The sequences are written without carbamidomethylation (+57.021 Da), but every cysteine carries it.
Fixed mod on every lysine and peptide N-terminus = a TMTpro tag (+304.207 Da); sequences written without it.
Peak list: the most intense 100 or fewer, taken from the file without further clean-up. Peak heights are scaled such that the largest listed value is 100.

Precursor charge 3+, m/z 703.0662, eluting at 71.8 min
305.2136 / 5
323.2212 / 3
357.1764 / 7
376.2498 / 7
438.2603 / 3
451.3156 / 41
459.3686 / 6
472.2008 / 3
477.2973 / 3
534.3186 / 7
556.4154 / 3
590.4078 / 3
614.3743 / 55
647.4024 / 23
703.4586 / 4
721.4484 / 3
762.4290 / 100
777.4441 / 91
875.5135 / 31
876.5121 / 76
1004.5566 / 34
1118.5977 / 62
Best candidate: ATGIDLENIVYYK, 99%
PTMs: only the fixed ones | Elemental formula: C85[13C]14H157N17[15N]4O28 | Error: -4.3 ppm | Share of listed intensity explained: 86% | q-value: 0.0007 | Observed mass: 2106.177 Da | Residues whose order the peaks leave open: none
Identified fragments: 451.3156 y1 +K, 777.4441 y3 +YY, 876.5121 y4 +V, 376.2498 b1 +A, 477.2973 b2 +T, 534.3186 b3 +G, 647.4024 b4 +I, 762.4290 b5 +D, 875.5135 b6 +L, 1004.5566 b7 +E, 1118.5977 b8 +N, 357.1764 LEN internal, 472.2008 DLEN internal, 305.2136 cleaved tag

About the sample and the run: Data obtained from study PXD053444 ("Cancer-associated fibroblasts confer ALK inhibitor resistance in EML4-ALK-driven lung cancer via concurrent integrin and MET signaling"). Organism of origin: Homo sapiens. The sample: run type: fraction series; extract: whole proteome (no phospho-enrichment); tmt channels: vehicle (DMSO) or ALK inhibitor (AL1), monoculture or coculture with fibroblasts, 4 replicates each; fraction: 17. Digestion enzyme: trypsin. Measured on Q Exactive.